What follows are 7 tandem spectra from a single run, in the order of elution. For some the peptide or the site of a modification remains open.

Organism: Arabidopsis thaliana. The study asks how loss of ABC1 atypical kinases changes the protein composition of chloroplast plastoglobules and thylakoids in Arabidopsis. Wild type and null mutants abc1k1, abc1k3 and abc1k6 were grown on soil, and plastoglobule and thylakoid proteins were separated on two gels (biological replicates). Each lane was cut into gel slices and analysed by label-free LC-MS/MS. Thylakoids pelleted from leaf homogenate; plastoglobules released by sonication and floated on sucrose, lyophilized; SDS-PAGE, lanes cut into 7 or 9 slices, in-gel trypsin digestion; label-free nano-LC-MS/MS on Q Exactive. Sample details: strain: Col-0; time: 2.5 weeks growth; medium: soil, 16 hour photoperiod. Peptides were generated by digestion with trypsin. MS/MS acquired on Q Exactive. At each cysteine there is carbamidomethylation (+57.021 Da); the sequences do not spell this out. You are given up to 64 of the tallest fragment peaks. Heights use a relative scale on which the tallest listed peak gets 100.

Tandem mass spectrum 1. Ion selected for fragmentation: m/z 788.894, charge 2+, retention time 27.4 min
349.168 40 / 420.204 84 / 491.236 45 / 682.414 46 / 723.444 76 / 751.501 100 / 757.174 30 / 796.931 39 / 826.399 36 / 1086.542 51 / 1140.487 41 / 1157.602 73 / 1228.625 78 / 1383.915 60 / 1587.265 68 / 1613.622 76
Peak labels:
| m/z | ion |
|---|---|
| 826.399 | y7 |
| 1086.542 | y9 |
| 1157.602 | y10 |
| 1228.625 | y11 |
| 349.168 | b4 |
| 420.204 | b5 |
| 491.236 | b6 |
Best candidate: GGPHAAFLATSQEYK 90%
PTMs: none | Cleavage: one end was not made by the enzyme | Residues the ladder does not order: G1-H4, F7-L8, A9-K15

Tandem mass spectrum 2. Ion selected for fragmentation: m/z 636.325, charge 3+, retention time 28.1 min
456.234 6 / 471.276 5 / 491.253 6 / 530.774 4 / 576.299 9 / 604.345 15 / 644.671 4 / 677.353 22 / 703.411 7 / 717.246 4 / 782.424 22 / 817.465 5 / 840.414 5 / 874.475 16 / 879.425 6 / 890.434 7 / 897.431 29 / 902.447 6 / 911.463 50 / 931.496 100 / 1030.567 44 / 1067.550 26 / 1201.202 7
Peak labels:
| m/z | ion |
|---|---|
| 576.299 | y6 |
| 677.353 | y7 |
| 840.414 | y8 |
| 897.431 | y9 |
| 471.276 | b5 |
| 782.424 | b8 |
| 911.463 | b9 |
| 456.234 | b9(2+) |
| 1067.550 | b11 |
| 879.425 | y9-H2O |
Best candidate: SGGIRPVDEVGYTGTGDVK 90%
PTMs: none | Cleavage: one end was not made by the enzyme | Residues the ladder does not order: S1-R5, P6-D8, G14-K19

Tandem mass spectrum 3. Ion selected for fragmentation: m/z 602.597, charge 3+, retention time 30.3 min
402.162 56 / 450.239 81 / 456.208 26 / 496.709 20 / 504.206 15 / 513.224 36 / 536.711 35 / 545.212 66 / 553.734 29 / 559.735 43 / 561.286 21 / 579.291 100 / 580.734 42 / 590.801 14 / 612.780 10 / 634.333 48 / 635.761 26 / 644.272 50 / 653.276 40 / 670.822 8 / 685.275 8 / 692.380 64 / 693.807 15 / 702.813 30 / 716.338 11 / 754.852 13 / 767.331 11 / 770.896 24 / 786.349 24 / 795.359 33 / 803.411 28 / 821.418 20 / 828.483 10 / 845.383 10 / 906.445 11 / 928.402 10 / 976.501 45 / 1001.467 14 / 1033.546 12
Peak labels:
| m/z | ion |
|---|---|
| 450.239 | y3 |
| 579.291 | y4 |
| 692.380 | y5 |
| 845.383 | y6 |
| 496.709 | y7(2+) |
| 553.734 | y8(2+) |
| 653.276 | y10(2+) |
| 702.813 | y11(2+) |
| 795.359 | y13(2+) |
| 402.162 | b4 |
| 561.286 | y4-H2O |
| 545.212 | y8-NH3(2+) |
| 580.734 | y9-NH3(2+) |
| 644.272 | y10-H2O(2+) |
| 693.807 | y11-H2O(2+) |
| 786.349 | y13-H2O(2+) |
Best candidate: SENAVQANM[+15.9949]ELEFQR with an aluminium ion in place of three protons (+23.958 Da) (unlocalised) 90%

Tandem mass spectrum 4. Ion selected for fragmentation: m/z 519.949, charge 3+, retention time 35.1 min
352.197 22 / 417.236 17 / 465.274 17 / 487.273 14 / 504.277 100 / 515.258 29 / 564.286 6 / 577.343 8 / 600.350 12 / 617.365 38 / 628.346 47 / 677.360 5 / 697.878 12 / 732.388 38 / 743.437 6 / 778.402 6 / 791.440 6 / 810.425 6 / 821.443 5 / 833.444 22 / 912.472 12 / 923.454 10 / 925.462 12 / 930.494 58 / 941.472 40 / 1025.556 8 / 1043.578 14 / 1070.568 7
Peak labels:
| m/z | ion |
|---|---|
| 504.277 | y4 |
| 617.365 | y5 |
| 732.388 | y6 |
| 833.444 | y7 |
| 930.494 | y8 |
| 1043.578 | y9 |
| 697.878 | y12(2+) |
| 515.258 | b4 |
| 628.346 | b5 |
| 941.472 | b8 |
| 912.472 | y8-H2O |
| 1025.556 | y9-H2O |
| 923.454 | b8-H2O |
| 600.350 | a5 |
| 352.197 | TIH internal |
Best candidate: YTIHLPTDISEIR 99%
PTMs: none | Residues the ladder does not order: T2-H4, S10-R13

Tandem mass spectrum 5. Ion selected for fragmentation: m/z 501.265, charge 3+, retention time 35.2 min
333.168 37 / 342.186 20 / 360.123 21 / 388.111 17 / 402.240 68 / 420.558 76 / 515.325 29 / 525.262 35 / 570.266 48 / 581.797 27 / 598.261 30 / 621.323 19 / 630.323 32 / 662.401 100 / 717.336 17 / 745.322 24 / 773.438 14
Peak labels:
| m/z | ion |
|---|---|
| 402.240 | y3 |
| 515.325 | y4 |
| 662.401 | y5 |
| 525.262 | y8(2+) |
| 581.797 | y9(2+) |
| 630.323 | y10(2+) |
| 621.323 | y10-H2O(2+) |
| 745.322 | PLPHE[+23.9581]F internal |
Best candidate: EIPLPHEFILNR, carrying an aluminium ion in place of three protons (+23.958 Da) at an undetermined site 90%

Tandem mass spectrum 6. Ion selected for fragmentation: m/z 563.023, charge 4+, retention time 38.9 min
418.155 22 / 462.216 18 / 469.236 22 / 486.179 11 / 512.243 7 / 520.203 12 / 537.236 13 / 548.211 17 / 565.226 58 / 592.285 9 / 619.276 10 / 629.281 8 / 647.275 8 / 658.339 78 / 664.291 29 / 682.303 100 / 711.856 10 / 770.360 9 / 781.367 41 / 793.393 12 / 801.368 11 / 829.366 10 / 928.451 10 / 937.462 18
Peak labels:
| m/z | ion |
|---|---|
| 486.179 | y4 |
| 682.303 | y6 |
| 781.367 | y7 |
| 937.462 | y9 |
| 469.236 | y9(2+) |
| 711.856 | y14(2+) |
| 793.393 | y15(2+) |
| 418.155 | b4 |
| 565.226 | b5 |
| 664.291 | b6 |
| 647.275 | b6-NH3 |
| 537.236 | a5 |
Best candidate: TSDNFVYVASEVGVVPVDEAK and an aluminium ion in place of three protons (+23.958 Da), position not fixed by the fragments 40%; none of these 60%

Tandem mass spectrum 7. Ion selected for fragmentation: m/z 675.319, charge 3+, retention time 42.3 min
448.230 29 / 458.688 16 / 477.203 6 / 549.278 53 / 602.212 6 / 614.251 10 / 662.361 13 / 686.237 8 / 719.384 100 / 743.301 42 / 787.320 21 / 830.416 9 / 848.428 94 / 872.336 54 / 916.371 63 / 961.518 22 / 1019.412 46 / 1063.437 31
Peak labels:
| m/z | ion |
|---|---|
| 448.230 | y3 |
| 549.278 | y4 |
| 662.361 | y5 |
| 719.384 | y6 |
| 848.428 | y7 |
| 961.518 | y8 |
| 787.320 | b7 |
| 916.371 | b8 |
| 1063.437 | b9 |
| 830.416 | y7-H2O |
Best candidate: GYITAQEEFLEGITWSR with an aluminium ion in place of three protons (+23.958 Da); the site is not settled 90%